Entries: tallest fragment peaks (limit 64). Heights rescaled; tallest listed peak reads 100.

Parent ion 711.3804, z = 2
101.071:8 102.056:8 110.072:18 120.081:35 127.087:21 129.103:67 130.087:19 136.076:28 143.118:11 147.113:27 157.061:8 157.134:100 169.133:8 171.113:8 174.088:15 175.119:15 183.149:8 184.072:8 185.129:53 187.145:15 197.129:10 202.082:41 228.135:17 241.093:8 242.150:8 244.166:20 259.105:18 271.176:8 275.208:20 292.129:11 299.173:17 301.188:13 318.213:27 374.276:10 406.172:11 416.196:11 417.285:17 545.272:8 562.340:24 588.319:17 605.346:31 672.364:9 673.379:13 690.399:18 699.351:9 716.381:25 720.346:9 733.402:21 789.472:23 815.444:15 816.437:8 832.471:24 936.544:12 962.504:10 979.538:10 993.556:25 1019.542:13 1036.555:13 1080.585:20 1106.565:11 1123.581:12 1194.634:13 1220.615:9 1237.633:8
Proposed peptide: ALNSGFVQGMVK[Carbamyl]K (confidence 0.85)
Modifications: carbamylation on K12; Elemental formula: C62H104N18O18S; Intensity explained: 65%; Backbone bonds with an ion: 10 of 12; Protein: Thiaminase-2/PQQC domain-containing protein (DPMN_125119, A0A9D4GTD5); Position in protein: 52-64
Peak assignments:
101.071 8 immonium Q
102.056 8 ?
110.072 18 ?
120.081 35 immonium F
127.087 21 ?
129.103 67 y1-18
130.087 19 y1-17
136.076 28 ?
143.118 11 ?
147.113 27 y1
157.061 8 ?
157.134 100 a2
169.133 8 ?
171.113 8 ?
174.088 15 int. NS-28
175.119 15 ?
183.149 8 ?
184.072 8 int. NS-18
185.129 53 b2
187.145 15 ?
197.129 10 ?
202.082 41 int. NS
228.135 17 int. LN
241.093 8 int. NSG-18
242.150 8 ?
244.166 20 ?
259.105 18 int. NSG
271.176 8 a3
275.208 20 ?
292.129 11 int. SGF
299.173 17 b3
301.188 13 y2-17
318.213 27 y2
374.276 10 ?
406.172 11 int. NSGF
416.196 11 int. VQGM
417.285 17 y3
545.272 8 ?
562.340 24 ?
588.319 17 y5-17
605.346 31 y5
672.364 9 ?
673.379 13 ?
690.399 18 ?
699.351 9 ?
716.381 25 y6-17
720.346 9 ?
733.402 21 y6
789.472 23 ?
815.444 15 y7-17
816.437 8 ?
832.471 24 y7
936.544 12 ?
962.504 10 y8-17
979.538 10 y8
993.556 25 ?
1019.542 13 y9-17
1036.555 13 y9
1080.585 20 ?
1106.565 11 y10-17
1123.581 12 y10
1194.634 13 ?
1220.615 9 y11-17
1237.633 8 y11

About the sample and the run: Sampled organism(s): Dreissena polymorpha. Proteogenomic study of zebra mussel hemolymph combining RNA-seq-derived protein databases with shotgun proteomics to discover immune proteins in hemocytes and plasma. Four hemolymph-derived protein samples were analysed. Digestion protease: trypsin. Acquisition instrument: Q Exactive.